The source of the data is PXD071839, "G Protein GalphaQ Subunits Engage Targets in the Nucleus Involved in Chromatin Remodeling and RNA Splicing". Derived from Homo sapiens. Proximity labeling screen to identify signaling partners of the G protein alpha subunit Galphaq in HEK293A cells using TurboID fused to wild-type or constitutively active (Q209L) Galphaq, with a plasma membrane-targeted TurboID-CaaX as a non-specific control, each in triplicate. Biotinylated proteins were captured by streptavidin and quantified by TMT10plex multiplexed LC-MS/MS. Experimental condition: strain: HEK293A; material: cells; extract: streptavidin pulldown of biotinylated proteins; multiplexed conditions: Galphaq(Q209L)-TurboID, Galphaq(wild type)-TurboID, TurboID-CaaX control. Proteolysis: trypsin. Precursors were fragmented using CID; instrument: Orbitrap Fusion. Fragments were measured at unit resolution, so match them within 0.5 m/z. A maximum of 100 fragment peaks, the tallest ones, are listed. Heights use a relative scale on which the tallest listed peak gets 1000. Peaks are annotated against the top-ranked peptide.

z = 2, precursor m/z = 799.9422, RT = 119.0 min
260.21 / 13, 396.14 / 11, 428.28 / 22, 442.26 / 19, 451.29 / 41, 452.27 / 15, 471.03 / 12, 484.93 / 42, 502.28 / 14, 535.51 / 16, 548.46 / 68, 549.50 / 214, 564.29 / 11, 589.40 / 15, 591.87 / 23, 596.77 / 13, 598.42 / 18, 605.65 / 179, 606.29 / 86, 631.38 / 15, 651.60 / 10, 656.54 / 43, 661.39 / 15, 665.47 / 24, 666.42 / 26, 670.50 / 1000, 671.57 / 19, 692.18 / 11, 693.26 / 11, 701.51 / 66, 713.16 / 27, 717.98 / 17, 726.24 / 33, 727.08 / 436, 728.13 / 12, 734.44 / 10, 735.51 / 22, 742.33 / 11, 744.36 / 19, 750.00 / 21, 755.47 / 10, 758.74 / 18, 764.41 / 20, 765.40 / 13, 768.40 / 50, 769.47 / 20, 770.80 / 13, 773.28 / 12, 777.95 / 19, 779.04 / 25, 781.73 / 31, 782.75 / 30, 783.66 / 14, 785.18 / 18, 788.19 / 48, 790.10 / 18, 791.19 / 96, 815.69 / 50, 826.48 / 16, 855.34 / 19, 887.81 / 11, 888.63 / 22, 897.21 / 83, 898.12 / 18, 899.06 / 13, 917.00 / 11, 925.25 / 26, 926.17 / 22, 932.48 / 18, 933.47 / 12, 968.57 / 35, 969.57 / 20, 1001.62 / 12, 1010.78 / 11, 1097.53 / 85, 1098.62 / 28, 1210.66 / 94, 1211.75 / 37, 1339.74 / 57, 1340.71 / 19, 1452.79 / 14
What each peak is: {"549.50": "b7 2+", "605.65": "b8 2+", "670.50": "b9 2+", "727.08": "b10 2+", "791.19": "precursor-H2O 2+", "968.57": "b6", "969.57": "b6 isotope", "1097.53": "b7", "1098.62": "b7 isotope", "1210.66": "b8", "1211.75": "b8 isotope", "1339.74": "b9", "1340.71": "b9 isotope"}
Possible sequences:
#1 (tmtpro)-HGVQELEIELQ - 0.99
PTMs: a TMTpro tag on the N-terminus | Monoisotopic mass: 1597.8636 Da | Error: +3.9 ppm | Explained intensity: 59% | Backbone bonds with an ion: 5 of 10 | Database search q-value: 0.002 | Protein's organism: Homo sapiens | Observed mass: 1597.870 Da | Peptide ends: one end was not made by the enzyme